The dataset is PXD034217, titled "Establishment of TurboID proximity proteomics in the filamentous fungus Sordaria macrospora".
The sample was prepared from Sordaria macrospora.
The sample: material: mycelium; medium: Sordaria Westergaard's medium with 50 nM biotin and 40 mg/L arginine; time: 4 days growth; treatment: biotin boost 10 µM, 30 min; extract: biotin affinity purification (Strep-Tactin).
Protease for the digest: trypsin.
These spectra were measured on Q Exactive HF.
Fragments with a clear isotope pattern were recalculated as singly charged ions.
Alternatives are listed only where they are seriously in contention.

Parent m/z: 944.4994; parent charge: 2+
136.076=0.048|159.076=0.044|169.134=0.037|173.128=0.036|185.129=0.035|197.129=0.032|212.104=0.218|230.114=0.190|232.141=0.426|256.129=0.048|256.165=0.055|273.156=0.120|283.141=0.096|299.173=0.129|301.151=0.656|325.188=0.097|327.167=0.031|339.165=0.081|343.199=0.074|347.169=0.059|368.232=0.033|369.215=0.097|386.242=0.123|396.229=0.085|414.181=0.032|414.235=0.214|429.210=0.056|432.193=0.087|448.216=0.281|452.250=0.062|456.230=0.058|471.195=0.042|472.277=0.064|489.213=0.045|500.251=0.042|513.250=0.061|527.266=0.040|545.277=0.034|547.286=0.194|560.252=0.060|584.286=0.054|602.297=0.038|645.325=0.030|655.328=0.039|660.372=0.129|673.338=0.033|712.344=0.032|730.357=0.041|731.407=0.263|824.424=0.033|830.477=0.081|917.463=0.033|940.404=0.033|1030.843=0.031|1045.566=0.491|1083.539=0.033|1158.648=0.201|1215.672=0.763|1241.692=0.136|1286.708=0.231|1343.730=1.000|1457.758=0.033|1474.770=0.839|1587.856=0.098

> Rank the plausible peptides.
ASAAIMGAGLTNVALVTDGR - 99%

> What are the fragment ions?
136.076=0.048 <?>|159.076=0.044 <b2>|169.134=0.037 <?>|173.128=0.036 <?>|185.129=0.035 <int AI>|197.129=0.032 <?>|212.104=0.218 <b3-H2O>|230.114=0.190 <b3>|232.141=0.426 <y2>|256.129=0.048 <?>|256.165=0.055 <int AAI>|273.156=0.120 <a4>|283.141=0.096 <b4-H2O>|299.173=0.129 <int GAGL>|301.151=0.656 <b4>|325.188=0.097 <?>|327.167=0.031 <?>|339.165=0.081 <?>|343.199=0.074 <int SAAI>|347.169=0.059 <y3>|368.232=0.033 <?>|369.215=0.097 <?>|386.242=0.123 <a5>|396.229=0.085 <b5-H2O>|414.181=0.032 <?>|414.235=0.214 <b5>|429.210=0.056 <?>|432.193=0.087 <?>|448.216=0.281 <y4>|452.250=0.062 <?>|456.230=0.058 <?>|471.195=0.042 <?>|472.277=0.064 <?>|489.213=0.045 <?>|500.251=0.042 <?>|513.250=0.061 <?>|527.266=0.040 <b6-H2O>|545.277=0.034 <b6>|547.286=0.194 <y5>|560.252=0.060 <?>|584.286=0.054 <b7-H2O>|602.297=0.038 <b7>|645.325=0.030 <?>|655.328=0.039 <b8-H2O>|660.372=0.129 <y6>|673.338=0.033 <b8>|712.344=0.032 <b9-H2O>|730.357=0.041 <b9>|731.407=0.263 <y7>|824.424=0.033 <?>|830.477=0.081 <y8>|917.463=0.033 <?>|940.404=0.033 <?>|1030.843=0.031 <?>|1045.566=0.491 <y10>|1083.539=0.033 <?>|1158.648=0.201 <y11>|1215.672=0.763 <y12>|1241.692=0.136 <?>|1286.708=0.231 <y13>|1343.730=1.000 <y14>|1457.758=0.033 <y15-NH3>|1474.770=0.839 <y15>|1587.856=0.098 <y16>

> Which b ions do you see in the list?
b2, b3, b4, b5, b6, b7, b8 and b9.

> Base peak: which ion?
m/z 1343.730 = y14; the last 14 residues (GAGLTNVALVTDGR), charge 1+.